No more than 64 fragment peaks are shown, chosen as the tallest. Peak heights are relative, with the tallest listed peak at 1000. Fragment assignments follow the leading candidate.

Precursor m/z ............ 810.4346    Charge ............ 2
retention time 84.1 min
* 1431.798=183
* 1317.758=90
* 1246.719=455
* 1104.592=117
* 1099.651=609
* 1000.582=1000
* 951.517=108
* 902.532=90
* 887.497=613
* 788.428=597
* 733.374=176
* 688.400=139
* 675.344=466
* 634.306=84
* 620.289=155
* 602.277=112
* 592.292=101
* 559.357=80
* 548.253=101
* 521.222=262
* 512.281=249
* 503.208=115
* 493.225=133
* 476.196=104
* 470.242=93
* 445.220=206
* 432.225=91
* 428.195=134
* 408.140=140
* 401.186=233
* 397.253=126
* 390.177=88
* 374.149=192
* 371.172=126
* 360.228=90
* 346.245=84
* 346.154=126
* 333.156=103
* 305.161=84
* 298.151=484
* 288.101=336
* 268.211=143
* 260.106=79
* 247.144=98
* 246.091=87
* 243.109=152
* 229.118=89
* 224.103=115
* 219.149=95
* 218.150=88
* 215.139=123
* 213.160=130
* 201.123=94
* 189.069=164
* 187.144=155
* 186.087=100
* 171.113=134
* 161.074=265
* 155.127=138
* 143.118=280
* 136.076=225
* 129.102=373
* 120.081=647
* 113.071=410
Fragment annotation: 155.127 [y1 +K(+8)], 268.211 [y2 +I], 397.253 [y3 +E], 512.281 [y4 +D], 675.344 [y5 +Y], 788.428 [y6 +L], 887.497 [y7 +V], 1000.582 [y8 +L], 1099.651 [y9 +V], 1246.719 [y10 +F], 1317.758 [y11 +A], 1431.798 [y13 +GG], 189.069 [b2 +GM], 246.091 [b3 +G], 374.149 [b5 +GA], 521.222 [b6 +F], 620.289 [b7 +V], 733.374 [b8 +L], 503.208 [b6-H2O], 602.277 [b7-H2O], 161.074 [a2], 346.154 [a5], 493.225 [a6], 592.292 [a7], 186.087 [GGA internal], 213.160 [VL internal], 219.149 [FV-CO internal], 247.144 [FV internal], 333.156 [GGAF internal], 360.228 [FVL internal], 408.140 [YDE internal], 120.081 [F immonium], 136.076 [Y immonium]
Best hit: GMGGAFVLVLYDEIK(+8)
Confidence in the match: low
Other candidates: GMGGAFVLVLYDELK(+8) (low)

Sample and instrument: Digestion of the proteins employed trypsin. The spectra come from Q Exactive HF, and fragmentation was by HCD.